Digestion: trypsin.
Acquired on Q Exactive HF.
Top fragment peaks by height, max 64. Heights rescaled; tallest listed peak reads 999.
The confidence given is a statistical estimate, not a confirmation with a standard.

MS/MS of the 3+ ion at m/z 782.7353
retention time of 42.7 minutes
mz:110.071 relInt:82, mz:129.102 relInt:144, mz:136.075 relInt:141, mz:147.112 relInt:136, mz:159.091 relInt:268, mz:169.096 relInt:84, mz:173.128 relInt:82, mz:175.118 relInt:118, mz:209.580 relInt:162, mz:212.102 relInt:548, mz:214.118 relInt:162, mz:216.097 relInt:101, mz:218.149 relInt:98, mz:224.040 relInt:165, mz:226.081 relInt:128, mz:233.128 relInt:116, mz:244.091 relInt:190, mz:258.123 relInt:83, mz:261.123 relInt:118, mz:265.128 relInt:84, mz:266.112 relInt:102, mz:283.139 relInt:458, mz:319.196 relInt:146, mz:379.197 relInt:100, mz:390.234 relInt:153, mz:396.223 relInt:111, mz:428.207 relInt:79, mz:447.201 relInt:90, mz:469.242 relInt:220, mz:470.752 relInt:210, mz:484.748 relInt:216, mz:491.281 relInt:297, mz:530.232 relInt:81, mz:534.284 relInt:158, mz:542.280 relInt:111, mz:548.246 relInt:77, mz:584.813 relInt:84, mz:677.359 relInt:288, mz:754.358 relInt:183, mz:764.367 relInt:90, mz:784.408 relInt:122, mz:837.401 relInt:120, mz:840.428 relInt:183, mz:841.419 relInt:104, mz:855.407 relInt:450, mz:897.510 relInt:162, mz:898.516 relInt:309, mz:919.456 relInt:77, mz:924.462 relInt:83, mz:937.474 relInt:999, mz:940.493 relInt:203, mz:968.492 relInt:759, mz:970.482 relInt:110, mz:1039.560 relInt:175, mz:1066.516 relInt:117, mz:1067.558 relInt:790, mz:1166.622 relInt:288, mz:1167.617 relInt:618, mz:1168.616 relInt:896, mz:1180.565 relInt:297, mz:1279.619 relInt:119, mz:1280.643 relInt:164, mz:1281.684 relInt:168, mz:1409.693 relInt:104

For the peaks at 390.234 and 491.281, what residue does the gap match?
The gap comes to 101.047. The residue that fits is threonine (T), residue mass 101.048.

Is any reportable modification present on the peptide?
No modification to report.

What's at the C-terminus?
Lysine, written K.

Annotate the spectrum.
y1: 147.112
y2: 218.149
y3: 319.196
y4: 390.234
y5: 491.281
y6: 677.359
y7: 840.428
y8: 937.474
y8 2+: 469.242
y9: 1066.516
y10: 1180.565
y11: 1279.619
b2: 258.123
b4: 542.280
b6: 754.358
b7: 855.407
b7 2+: 428.207
b8: 968.492
b8 2+: 484.748
b9: 1067.558
b9 2+: 534.284
b10: 1166.622
y1-H2O: 129.102
y8-H2O: 919.456
b7-H2O: 837.401
a8: 940.493
a9: 1039.560
internal-VN: 214.118
internal-NE-CO: 216.097
internal-NE-H2O: 226.081
internal-PY-CO: 233.128
internal-NE: 244.091
internal-PY: 261.123
internal-PYW: 447.201
internal-PYWT: 548.246
Imm-Y: 136.075
Imm-W: 159.091

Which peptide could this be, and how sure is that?
AWQRPDTIVVNEPYWTATAK
Confidence: 0.99
Runners-up: -

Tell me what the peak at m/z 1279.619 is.
m/z 1279.619: y11, the last 11 residues (VNEPYWTATAK), charge 1+.

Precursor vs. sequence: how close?
The calculated value is m/z 782.7341, and the resulting error is +1.6 ppm.

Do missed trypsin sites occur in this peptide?
No missed sites.

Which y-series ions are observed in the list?
y1, y2, y3, y4, y5, y6, y7, y8, y9, y10 and y11.